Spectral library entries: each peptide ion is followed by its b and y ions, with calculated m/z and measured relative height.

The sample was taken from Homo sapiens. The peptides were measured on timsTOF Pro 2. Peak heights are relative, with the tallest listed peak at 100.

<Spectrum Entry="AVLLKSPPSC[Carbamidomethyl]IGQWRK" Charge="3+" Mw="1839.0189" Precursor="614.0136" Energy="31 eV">
<x>284.197 355.234 397.281 474.248 489.293 527.292 566.290 612.408 614.816 617.352 658.332 674.373 676.374 709.461 722.380 778.922 787.457 835.464 884.998 893.545 947.488 1034.520 1053.576 1131.573 1166.660 1228.625 1315.658</x>
<relInt>44 26 12 31 21 22 18 34 80 8 41 32 12 21 100 57 24 50 18 17 10 13 19 22 15 17 12</relInt>
<ion>"b3" "b7^2" "b4" "y7^2" "y3" "b10^2" "y9^2" "b6" "y10^2" "y4" "y11^2" "y5" "b13^2" "b7" "y12^2" "y13^2" "y6" "y14^2" "y15^2" "b9" "y7" "y8" "b10" "y9" "b11" "y10" "y11"</ion>
</Spectrum>

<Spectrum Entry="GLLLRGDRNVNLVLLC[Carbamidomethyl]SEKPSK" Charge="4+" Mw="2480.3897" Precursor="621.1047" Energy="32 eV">
<x>331.198 338.187 418.203 441.269 459.293 474.745 531.287 547.825 553.382 588.335 604.847 661.389 675.367 694.384 710.923 725.430 767.465 824.007 835.398 904.022 947.538 948.482 995.574 1012.060 1061.566 1076.107 1160.634</x>
<relInt>29 13 27 33 20 34 37 16 23 37 100 82 34 22 88 8 87 49 49 18 32 28 13 12 17 21 14</relInt>
<ion>"y3" "y6^2" "y7^2" "b8^2" "y4" "y8^2" "y9^2" "b10^2" "b5" "y5" "b11^2" "b12^2" "y6" "y12^2" "b13^2" "b7" "b14^2" "b15^2" "y7" "b16^2" "b17^2" "y8" "b9" "b18^2" "y9" "b19^2" "y10"</ion>
</Spectrum>

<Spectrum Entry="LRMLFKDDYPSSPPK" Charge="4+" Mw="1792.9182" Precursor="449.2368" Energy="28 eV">
<x>244.166 270.192 341.218 401.233 428.250 452.757 510.271 514.317 515.282 591.802 612.335 640.329 661.385 789.480 904.507 1019.534 1182.598</x>
<relInt>17 35 45 33 38 68 100 29 40 48 10 31 28 25 18 34 26</relInt>
<ion>"y2" "b2" "y3" "b3" "y4" "b7^2" "b8^2" "b4" "y5" "b9^2" "y6" "b10^2" "b5" "b6" "b7" "b8" "b9"</ion>
</Spectrum>

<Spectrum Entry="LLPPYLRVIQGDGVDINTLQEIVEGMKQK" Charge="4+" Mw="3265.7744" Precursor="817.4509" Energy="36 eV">
<x>227.175 410.223 466.765 534.307 584.344 591.328 595.316 720.371 761.443 815.945 819.439 873.459 932.520 932.523 951.504 952.598 1037.528 1061.566 1065.682 1101.557 1168.136 1189.625 1517.799</x>
<relInt>58 86 58 65 54 58 84 42 65 25 78 40 100 53 43 43 44 56 45 70 35 37 24</relInt>
<ion>"b2" "y7^2" "y8^2" "y4" "b5" "y5" "y10^2" "y6" "b14^2" "y14^2" "y7" "y15^2" "b17^2" "y8" "y17^2" "b8" "y19^2" "y9" "b9" "y20^2" "b21^2" "y10" "y13"</ion>
</Spectrum>

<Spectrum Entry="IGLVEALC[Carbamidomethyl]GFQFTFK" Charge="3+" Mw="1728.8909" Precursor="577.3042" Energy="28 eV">
<x>284.197 383.265 395.229 409.216 512.308 517.742 542.297 583.345 670.356 696.429 817.424 856.460 874.446 913.481 1034.476 1060.550 1147.560 1218.598</x>
<relInt>73 19 83 67 38 35 63 50 52 31 25 46 100 53 50 55 33 41</relInt>
<ion>"b3" "b4" "y3" "y6^2" "b5" "y8^2" "y4" "b6" "y5" "b7" "y6" "b8" "y7" "b9" "y8" "b10" "y9" "y10"</ion>
</Spectrum>

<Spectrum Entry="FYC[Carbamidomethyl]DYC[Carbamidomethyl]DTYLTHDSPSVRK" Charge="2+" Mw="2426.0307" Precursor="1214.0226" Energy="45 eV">
<x>586.197 586.367 673.399 1024.318 1026.533 1403.728</x>
<relInt>83 77 66 100 91 10</relInt>
<ion>"b4" "y5" "y6" "b7" "y9" "y12"</ion>
</Spectrum>

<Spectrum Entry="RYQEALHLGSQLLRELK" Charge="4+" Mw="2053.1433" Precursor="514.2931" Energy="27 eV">
<x>260.197 448.230 449.730 506.272 522.314 534.783 545.341 577.273 578.299 578.856 642.328 647.385 648.310 658.425 698.870 703.928 739.446 761.394 771.509 803.967 898.453 899.567 986.599 1043.621 1156.705</x>
<relInt>24 2 100 33 30 41 48 40 46 33 25 28 38 31 29 20 19 94 19 29 16 7 18 26 19</relInt>
<ion>"y2" "b3" "b7^2" "b8^2" "y9^2" "b9^2" "y4" "b4" "b10^2" "y10^2" "b11^2" "y11^2" "b5" "y5" "b12^2" "y12^2" "y13^2" "b6" "y6" "y14^2" "b7" "y7" "y8" "y9" "y10"</ion>
</Spectrum>

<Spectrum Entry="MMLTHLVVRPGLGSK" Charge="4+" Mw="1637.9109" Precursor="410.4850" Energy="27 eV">
<x>357.716 407.251 456.785 461.272 513.327 558.325 581.856 632.380 688.922 714.426 813.494 912.562 1025.647</x>
<relInt>47 54 35 35 100 40 61 57 43 53 50 85 54</relInt>
<ion>"y7^2" "y8^2" "y9^2" "y5" "y10^2" "y6" "y11^2" "y12^2" "y13^2" "y7" "y8" "y9" "y10"</ion>
</Spectrum>

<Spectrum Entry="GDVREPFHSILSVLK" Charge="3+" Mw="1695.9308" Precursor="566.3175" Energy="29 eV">
<x>260.197 327.664 448.782 469.728 513.244 557.268 559.381 569.786 570.842 626.328 654.321 669.844 672.465 719.378 759.497 775.920 801.389 896.556 938.448</x>
<relInt>12 41 50 100 87 47 79 37 58 51 27 70 13 38 68 84 93 44 48</relInt>
<ion>"y2" "b6^2" "y8^2" "b8^2" "b9^2" "b5" "y5" "b10^2" "y10^2" "b11^2" "b6" "b12^2" "y6" "b13^2" "y7" "b14^2" "b7" "y8" "b8"</ion>
</Spectrum>

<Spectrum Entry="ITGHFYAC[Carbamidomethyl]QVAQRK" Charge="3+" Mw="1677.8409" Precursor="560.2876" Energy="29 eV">
<x>303.214 409.219 431.272 445.237 475.713 502.310 539.742 556.288 562.287 589.277 601.378 624.795 635.822 704.351 719.351 729.437 732.862 783.386 790.388 889.467 950.419 960.504 1078.478 1123.568 1270.636</x>
<relInt>41 29 26 24 29 100 49 24 69 30 52 7 56 53 33 32 61 50 33 3 50 25 19 22 20</relInt>
<ion>"y2" "b4" "y3" "y7^2" "b8^2" "y4" "b9^2" "b5" "y9^2" "b10^2" "y5" "b11^2" "y10^2" "y11^2" "b6" "y6" "y12^2" "y13^2" "b7" "y7" "b8" "y8" "b9" "y9" "y10"</ion>
</Spectrum>

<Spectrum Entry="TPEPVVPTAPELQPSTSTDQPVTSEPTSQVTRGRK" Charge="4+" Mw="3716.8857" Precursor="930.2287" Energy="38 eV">
<x>524.271 623.340 821.440 821.947 892.477 931.543 943.490 1088.054 1118.573 1131.570 1180.096 1359.715</x>
<relInt>40 100 37 29 66 8 68 73 56 46 92 38</relInt>
<ion>"b5" "b6" "b8" "y15^2" "b9" "y8" "y17^2" "y20^2" "b11" "y21^2" "y22^2" "b13"</ion>
</Spectrum>

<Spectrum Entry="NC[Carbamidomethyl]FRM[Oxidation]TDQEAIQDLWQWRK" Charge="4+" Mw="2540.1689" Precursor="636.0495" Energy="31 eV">
<x>275.081 303.214 402.219 413.670 458.761 471.184 489.293 516.275 535.213 578.250 580.304 599.734 617.352 635.253 636.846 672.365 725.286 736.886 800.915 803.431 826.333 858.429 908.952 916.515 941.360 982.470 1031.542 1069.419 1159.601 1198.462 1269.499 1272.685</x>
<relInt>43 49 49 55 61 100 37 50 47 42 75 32 42 38 84 48 44 41 50 76 35 42 32 39 12 59 44 50 57 33 29 23</relInt>
<ion>"b2" "y2" "y5^2" "b6^2" "y6^2" "b7^2" "y3" "y7^2" "b8^2" "b4" "y8^2" "b9^2" "y4" "b10^2" "y9^2" "y10^2" "b5" "y11^2" "y12^2" "y5" "b6" "y13^2" "y14^2" "y6" "b7" "y15^2" "y7" "b8" "y8" "b9" "b10" "y9"</ion>
</Spectrum>

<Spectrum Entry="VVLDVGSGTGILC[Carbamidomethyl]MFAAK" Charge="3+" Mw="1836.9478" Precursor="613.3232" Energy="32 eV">
<x>199.144 289.187 420.709 427.255 436.255 526.324 567.296 727.327 727.398 828.446 840.411 885.468 953.495 998.552 1010.516 1312.639</x>
<relInt>39 43 43 65 33 45 54 100 5 48 83 18 28 29 47 38</relInt>
<ion>"b2" "y3" "y7^2" "b4" "y4" "b5" "y5" "y6" "b8" "b9" "y7" "b10" "y8" "b11" "y9" "y13"</ion>
</Spectrum>